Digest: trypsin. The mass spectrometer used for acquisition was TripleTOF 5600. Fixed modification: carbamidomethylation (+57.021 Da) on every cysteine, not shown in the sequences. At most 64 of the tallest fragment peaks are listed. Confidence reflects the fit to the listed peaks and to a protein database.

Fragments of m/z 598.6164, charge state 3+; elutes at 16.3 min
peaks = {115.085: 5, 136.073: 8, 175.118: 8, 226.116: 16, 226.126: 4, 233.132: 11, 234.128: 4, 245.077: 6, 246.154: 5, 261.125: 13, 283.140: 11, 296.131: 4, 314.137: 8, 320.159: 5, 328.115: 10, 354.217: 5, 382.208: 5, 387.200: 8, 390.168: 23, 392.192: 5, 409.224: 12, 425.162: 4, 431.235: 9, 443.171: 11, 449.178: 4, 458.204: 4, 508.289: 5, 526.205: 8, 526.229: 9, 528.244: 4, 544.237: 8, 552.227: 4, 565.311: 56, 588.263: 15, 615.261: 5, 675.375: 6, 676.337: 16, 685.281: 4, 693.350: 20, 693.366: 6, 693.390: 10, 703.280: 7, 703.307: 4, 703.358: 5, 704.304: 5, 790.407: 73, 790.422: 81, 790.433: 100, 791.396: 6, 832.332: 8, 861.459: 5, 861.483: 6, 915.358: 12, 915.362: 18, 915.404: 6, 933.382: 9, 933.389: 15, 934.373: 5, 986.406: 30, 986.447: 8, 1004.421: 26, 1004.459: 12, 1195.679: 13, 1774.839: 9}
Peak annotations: [(175.118, "y1 +R"), (246.154, "y2 +A"), (409.224, "y3 +Y"), (508.289, "y4 +V"), (565.311, "y5 +G"), (693.366, "y6 +Q"), (790.422, "y7 +P"), (861.459, "y8 +A"), (431.235, "y8(2+)"), (261.125, "b2 +PY"), (390.168, "b3 +E"), (588.263, "b5 +PT"), (703.280, "b6 +D"), (832.332, "b7 +E"), (933.382, "b8 +T"), (1004.421, "b9 +A"), (392.192, "y3-17"), (676.337, "y6-17"), (387.200, "y7-17(2+)"), (685.281, "b6-18"), (915.362, "b8-18"), (986.406, "b9-18"), (233.132, "a2"), (226.116, "int PQ"), (245.077, "int DE"), (283.140, "int PQG"), (314.137, "int PTD"), (320.159, "int GVY"), (382.208, "int PQGV"), (443.171, "int EPTD"), (615.261, "int PTDETA"), (136.073, "imm. Y"), (934.373, "b8 isotope")]
ID: PYEPTDETAPQGVYAR
Estimated confidence: 0.99
Calculated monoisotopic mass: 1792.8268 Da
Precursor mass error: +0.3 ppm
Cleavages seen: 13 of 15